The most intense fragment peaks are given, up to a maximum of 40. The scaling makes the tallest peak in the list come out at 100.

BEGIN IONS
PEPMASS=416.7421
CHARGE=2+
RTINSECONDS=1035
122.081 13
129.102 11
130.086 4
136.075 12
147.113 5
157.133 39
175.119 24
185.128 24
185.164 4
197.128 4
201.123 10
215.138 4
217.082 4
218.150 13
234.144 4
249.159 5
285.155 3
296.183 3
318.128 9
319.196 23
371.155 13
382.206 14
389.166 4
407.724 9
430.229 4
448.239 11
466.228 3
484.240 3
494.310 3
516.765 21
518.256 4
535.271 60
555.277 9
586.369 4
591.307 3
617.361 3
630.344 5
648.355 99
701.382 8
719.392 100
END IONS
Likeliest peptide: IAISETAK, probability 0.99
Mods: none
Formula: C36H65N9O13
Error: -0.6 ppm
Backbone bonds with an ion: 7 of 7
Organism: Spironucleus salmonicida
Observed mass: 831.470 Da
Marked peaks:
719.392,y7+
648.355,y6+
535.271,y5+
157.133,a2+
185.128,b2+
319.196,y3+
218.150,y2+
448.239,y4+
129.102,y1-H2O+
201.123,y2-NH3+
318.128,SET internal
701.382,y7-H2O+
147.113,y1+
630.344,y6-H2O+
430.229,y4-H2O+
389.166,SETA internal
217.082,SE internal
130.086,y1-NH3+

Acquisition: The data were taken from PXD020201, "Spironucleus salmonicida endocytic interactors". Biological source: Spironucleus salmonicida. Conditions of this sample: extract: native anti-HA co-immunoprecipitation eluate. Proteins were digested with trypsin. Recorded on Orbitrap Fusion Lumos.